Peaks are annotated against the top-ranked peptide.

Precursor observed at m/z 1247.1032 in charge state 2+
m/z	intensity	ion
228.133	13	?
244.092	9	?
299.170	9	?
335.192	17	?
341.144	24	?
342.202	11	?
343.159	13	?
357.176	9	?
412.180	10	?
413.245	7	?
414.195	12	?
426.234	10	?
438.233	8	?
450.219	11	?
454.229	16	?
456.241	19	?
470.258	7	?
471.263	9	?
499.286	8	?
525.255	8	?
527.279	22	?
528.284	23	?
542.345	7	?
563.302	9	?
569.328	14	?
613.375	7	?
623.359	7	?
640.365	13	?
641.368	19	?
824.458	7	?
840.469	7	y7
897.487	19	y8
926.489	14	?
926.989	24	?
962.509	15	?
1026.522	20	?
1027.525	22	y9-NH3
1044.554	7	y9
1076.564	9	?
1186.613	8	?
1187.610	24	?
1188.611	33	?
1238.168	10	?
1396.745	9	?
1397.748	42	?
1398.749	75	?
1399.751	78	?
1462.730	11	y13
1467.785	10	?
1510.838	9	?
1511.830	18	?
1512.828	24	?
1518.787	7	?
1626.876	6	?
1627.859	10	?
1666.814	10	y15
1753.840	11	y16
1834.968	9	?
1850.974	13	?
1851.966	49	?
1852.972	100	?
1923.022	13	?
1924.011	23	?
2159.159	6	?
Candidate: TYTGGFLSGFSETTFGPNLNVQR (highly likely, 90%)
PTMs: none
Monoisotopic mass: 2492.1972 Da
Mass error: -2.1 ppm
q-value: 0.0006
Residues whose order the peaks leave open: T1-L7, G9-F10, S11-T14, P17-R23

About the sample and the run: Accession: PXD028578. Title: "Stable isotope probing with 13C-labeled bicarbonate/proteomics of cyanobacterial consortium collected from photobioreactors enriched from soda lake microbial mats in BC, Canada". Experimental condition: organism: cyanobacterial consortium (Candidatus Phormidium alkaliphilum with heterotrophic bacteria); material: cell pellet; treatment: 13C-bicarbonate (2% 13C); setting: stirred photobioreactor, 16:8 h light:dark. Digestion was done with trypsin. Fragmentation: HCD; instrument: Q Exactive.